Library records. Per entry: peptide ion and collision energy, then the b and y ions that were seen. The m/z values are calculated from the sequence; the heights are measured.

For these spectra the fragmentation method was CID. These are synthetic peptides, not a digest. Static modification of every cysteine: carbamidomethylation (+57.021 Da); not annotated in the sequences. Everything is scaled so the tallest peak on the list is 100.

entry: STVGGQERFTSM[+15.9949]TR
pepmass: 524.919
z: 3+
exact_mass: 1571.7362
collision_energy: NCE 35
peakList:
  - [175.119, 0.9, "y1"]
  - [189.087, 7.2, "b2"]
  - [212.105, 0.3, "y3++"]
  - [276.167, 1.0, "y2"]
  - [288.155, 1.6, "b3"]
  - [306.145, 1.8, "y5++"]
  - [345.177, 2.0, "b4"]
  - [379.679, 0.8, "y6++"]
  - [402.198, 0.9, "b5"]
  - [408.204, 1.6, "b8++"]
  - [423.202, 1.1, "y3"]
  - [457.729, 1.8, "y7++"]
  - [481.738, 2.0, "b9++"]
  - [510.234, 7.1, "y4"]
  - [530.257, 0.1, "b6"]
  - [532.262, 0.6, "b10++"]
  - [575.778, 0.6, "b11++"]
  - [586.280, 1.6, "y9++"]
  - [611.282, 3.0, "y5"]
  - [614.791, 7.8, "y10++"]
  - [643.301, 43.5, "y11++"]
  - [649.296, 3.6, "b12++"]
  - [659.299, 1.2, "b7"]
  - [692.836, 100.0, "y12++"]
  - [699.820, 0.8, "b13++"]
  - [743.359, 0.8, "y13++"]
  - [758.350, 1.3, "y6"]
  - [815.401, 0.2, "b8"]
  - [962.469, 0.2, "b9"]

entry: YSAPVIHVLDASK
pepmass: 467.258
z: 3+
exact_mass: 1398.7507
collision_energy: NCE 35
peakList:
  - [147.113, 0.8, "y1"]
  - [153.095, 0.2, "y3++"]
  - [210.608, 0.1, "y4++"]
  - [234.145, 2.0, "y2"]
  - [251.103, 14.6, "b2"]
  - [267.150, 0.3, "y5++"]
  - [305.182, 10.8, "y3"]
  - [322.140, 2.1, "b3"]
  - [384.706, 5.6, "b7++"]
  - [385.214, 5.6, "y7++"]
  - [419.193, 0.7, "b4"]
  - [420.209, 1.8, "y4"]
  - [434.240, 2.7, "b8++"]
  - [441.756, 1.0, "y8++"]
  - [491.290, 2.3, "y9++"]
  - [518.261, 1.3, "b5"]
  - [533.293, 2.8, "y5"]
  - [539.816, 52.5, "y10++"]
  - [548.295, 5.8, "b10++"]
  - [575.335, 100.0, "y11++"]
  - [583.814, 0.2, "b11++"]
  - [618.851, 52.4, "y12++"]
  - [627.330, 0.2, "b12++"]
  - [631.345, 0.6, "b6"]
  - [632.361, 3.7, "y6"]
  - [768.404, 0.3, "b7"]
  - [769.420, 3.0, "y7"]
  - [867.472, 0.1, "b8"]
  - [882.504, 1.1, "y8"]
  - [981.573, 0.4, "y9"]
  - [1078.625, 0.2, "y10"]

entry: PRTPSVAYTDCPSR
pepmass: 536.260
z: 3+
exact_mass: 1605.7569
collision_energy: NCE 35
peakList:
  - [175.119, 3.3, "y1"]
  - [178.108, 0.4, "b3++"]
  - [180.106, 0.5, "y3++"]
  - [254.161, 3.1, "b2"]
  - [260.121, 39.1, "y4++"]
  - [262.151, 3.5, "y2"]
  - [270.150, 2.4, "b5++"]
  - [317.634, 5.6, "y5++"]
  - [319.685, 9.4, "b6++"]
  - [355.203, 42.6, "b7++"]
  - [355.209, 42.6, "b3"]
  - [359.204, 49.4, "y3"]
  - [368.158, 31.6, "y6++"]
  - [436.735, 80.1, "b8++"]
  - [449.690, 46.2, "y7++"]
  - [452.262, 1.6, "b4"]
  - [485.208, 15.2, "y8++"]
  - [487.259, 96.0, "b9++"]
  - [519.234, 59.5, "y4"]
  - [539.294, 4.2, "b5"]
  - [544.772, 15.3, "b10++"]
  - [578.259, 1.0, "y10++"]
  - [624.788, 44.6, "b11++"]
  - [626.785, 2.2, "y11++"]
  - [634.261, 79.6, "y5"]
  - [638.362, 46.2, "b6"]
  - [709.399, 79.3, "b7"]
  - [716.830, 10.7, "b13++"]
  - [735.309, 76.2, "y6"]
  - [755.359, 100.0, "y13++"]
  - [872.462, 25.9, "b8"]
  - [898.372, 31.1, "y7"]
  - [969.409, 4.3, "y8"]
  - [973.510, 2.9, "b9"]
  - [1088.537, 1.6, "b10"]

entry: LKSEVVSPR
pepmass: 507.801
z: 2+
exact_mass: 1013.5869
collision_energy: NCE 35
peakList:
  - [175.119, 4.0, "y1"]
  - [242.186, 20.3, "b2"]
  - [272.172, 2.2, "y2"]
  - [279.168, 0.1, "b5++"]
  - [279.174, 0.1, "y5++"]
  - [329.218, 2.5, "b3"]
  - [359.204, 14.6, "y3"]
  - [372.219, 0.4, "b7++"]
  - [420.745, 0.1, "b8++"]
  - [451.259, 16.3, "y8++"]
  - [458.261, 18.2, "b4"]
  - [458.272, 18.2, "y4"]
  - [557.329, 17.9, "b5"]
  - [557.341, 17.9, "y5"]
  - [656.398, 8.7, "b6"]
  - [686.383, 11.4, "y6"]
  - [743.430, 2.5, "b7"]
  - [773.415, 100.0, "y7"]
  - [840.483, 0.6, "b8"]
  - [901.510, 0.5, "y8"]

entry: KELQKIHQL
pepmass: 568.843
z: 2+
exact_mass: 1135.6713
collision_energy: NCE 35
peakList:
  - [250.147, 0.5, "b4++"]
  - [258.145, 5.4, "b2"]
  - [260.160, 14.4, "y2"]
  - [319.703, 0.1, "y5++"]
  - [371.229, 9.4, "b3"]
  - [383.732, 0.7, "y6++"]
  - [397.219, 40.5, "y3"]
  - [439.266, 12.5, "b7++"]
  - [440.274, 6.2, "y7++"]
  - [499.287, 8.4, "b4"]
  - [503.296, 100.0, "b8++"]
  - [504.795, 39.3, "y8++"]
  - [510.303, 17.6, "y4"]
  - [627.382, 18.6, "b5"]
  - [638.398, 20.9, "y5"]
  - [740.466, 26.7, "b6"]
  - [766.457, 11.3, "y6"]
  - [877.525, 50.5, "b7"]
  - [879.541, 34.0, "y7"]
  - [1008.584, 25.3, "y8"]